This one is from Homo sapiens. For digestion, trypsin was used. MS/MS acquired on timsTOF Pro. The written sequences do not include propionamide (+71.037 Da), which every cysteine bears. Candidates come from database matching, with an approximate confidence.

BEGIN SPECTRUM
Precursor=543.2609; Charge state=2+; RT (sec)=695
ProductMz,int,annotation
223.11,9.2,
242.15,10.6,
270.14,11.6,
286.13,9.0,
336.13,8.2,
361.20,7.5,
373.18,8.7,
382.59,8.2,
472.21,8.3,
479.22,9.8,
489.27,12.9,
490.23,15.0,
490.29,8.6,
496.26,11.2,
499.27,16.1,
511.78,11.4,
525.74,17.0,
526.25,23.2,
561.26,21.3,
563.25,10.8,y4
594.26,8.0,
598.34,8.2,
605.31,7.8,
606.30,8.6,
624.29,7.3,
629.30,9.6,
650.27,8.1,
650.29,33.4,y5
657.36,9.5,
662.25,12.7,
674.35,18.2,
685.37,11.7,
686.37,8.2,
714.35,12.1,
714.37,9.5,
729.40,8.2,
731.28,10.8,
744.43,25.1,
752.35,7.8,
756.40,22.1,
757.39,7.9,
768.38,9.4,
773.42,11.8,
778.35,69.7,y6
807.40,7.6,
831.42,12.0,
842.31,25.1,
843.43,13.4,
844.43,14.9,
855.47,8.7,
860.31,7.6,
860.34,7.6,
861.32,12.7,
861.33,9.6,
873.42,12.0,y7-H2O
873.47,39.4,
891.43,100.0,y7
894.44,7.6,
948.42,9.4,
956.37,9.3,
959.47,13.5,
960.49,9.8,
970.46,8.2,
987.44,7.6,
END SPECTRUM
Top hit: GHLQSSWDR
Est. probability: 0.98
PTMs: none | Formula: C46H68N16O15 | Theoretical neutral mass: 1084.5050 Da | Share of listed intensity explained: 25% | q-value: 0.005 | Protein match: Spectrin beta chain, erythrocytic (SPTB, P11277) | Organism: Homo sapiens | Order not fixed by the main ion series: G1-H2, S6-R9